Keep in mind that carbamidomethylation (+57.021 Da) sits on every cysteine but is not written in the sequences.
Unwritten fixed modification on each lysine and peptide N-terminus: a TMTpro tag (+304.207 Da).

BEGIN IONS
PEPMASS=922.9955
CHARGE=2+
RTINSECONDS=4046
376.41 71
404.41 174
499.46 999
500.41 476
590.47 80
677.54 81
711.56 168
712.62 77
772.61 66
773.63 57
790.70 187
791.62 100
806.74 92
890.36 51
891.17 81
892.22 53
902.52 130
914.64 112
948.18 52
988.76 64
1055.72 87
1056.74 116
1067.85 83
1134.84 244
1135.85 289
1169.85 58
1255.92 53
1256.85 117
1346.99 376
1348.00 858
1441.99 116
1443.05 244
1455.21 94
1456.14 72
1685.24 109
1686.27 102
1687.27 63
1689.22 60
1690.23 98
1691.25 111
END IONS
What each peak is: y4 (499.46); y6 +PD (711.56); y9 +SQE (1055.72); y11 +SI (1255.92); y12 +W (1441.99); b1 +V (404.41); b2 +W (590.47); b3 +S (677.54); b4 +I (790.70); b7 +SQE (1134.84); b9 +PD (1346.99); b4-H2O (772.61); b6-NH3 (988.76); a1 (376.41); y6 isotope (712.62); b4 isotope (791.62)
Best hit: VWSISQEPDPVQR
Posterior probability: 99%
Formula: C76[13C]7H130N20[15N]2O25
Monoisotopic mass: 1843.9753 Da
Precursor mass error: +0.6 ppm
Cleavages seen: 6 of 12
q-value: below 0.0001
Source protein: Tripartite motif-containing protein 14 (TRIM14, Q14142)
Position in protein: 165-177
Taxon: Homo sapiens

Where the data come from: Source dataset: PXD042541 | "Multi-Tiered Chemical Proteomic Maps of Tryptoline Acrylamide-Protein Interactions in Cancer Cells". The sample is from Homo sapiens. Recorded for this sample: strain: Ramos; material: cells. Digestion of the proteins employed trypsin. Fragmentation method: CID. The fragment scans are low resolution (about ±0.5 m/z).